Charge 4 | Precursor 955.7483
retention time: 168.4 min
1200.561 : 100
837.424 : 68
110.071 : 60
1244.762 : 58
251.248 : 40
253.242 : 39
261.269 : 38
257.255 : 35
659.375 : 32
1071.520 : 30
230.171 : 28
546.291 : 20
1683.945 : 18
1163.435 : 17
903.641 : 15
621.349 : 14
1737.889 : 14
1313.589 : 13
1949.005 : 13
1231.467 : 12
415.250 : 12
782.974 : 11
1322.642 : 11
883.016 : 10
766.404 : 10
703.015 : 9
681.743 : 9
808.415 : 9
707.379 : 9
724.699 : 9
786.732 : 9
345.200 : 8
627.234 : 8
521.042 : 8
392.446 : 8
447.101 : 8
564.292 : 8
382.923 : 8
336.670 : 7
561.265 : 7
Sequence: (+229.16)-DYLTDFSEHYASLGPPNPDNLPEDGK(+229.16)LK(+229.16) (good, 90%)
Formula: C164[13C]12H266N37[15N]3O54; Theoretical neutral mass: 3818.9612 Da; Precursor error: +0.8 ppm; Intensity explained: 47%; Backbone bonds with an ion: 8 of 27; Species: Mytilus galloprovincialis; Observed mass: 3818.964 Da; Residues the ladder does not order: Y2-L3, T4-D5, F6-S7, H9-N17, P18-L21, P22-D24, G25-K28
Interpreted peaks:
110.071: imm H
230.171: whole tag
345.200: b1
621.349: b3
837.424: b5
903.641: y4
1071.520: b7
1200.561: b8
1244.762: y7
1683.945: y11

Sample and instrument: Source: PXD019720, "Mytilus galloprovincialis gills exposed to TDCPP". This sample is of Mytilus galloprovincialis origin. Sample details: run type: fraction series; material: gills; mixed conditions: control, solvent control (acetone) and TDCPP 10 µg/L at 7 and 28 days; extract: high pH reversed-phase peptide fraction; fraction: fraction 6. Digestion of the proteins employed trypsin. Acquisition was done on LTQ Orbitrap Elite.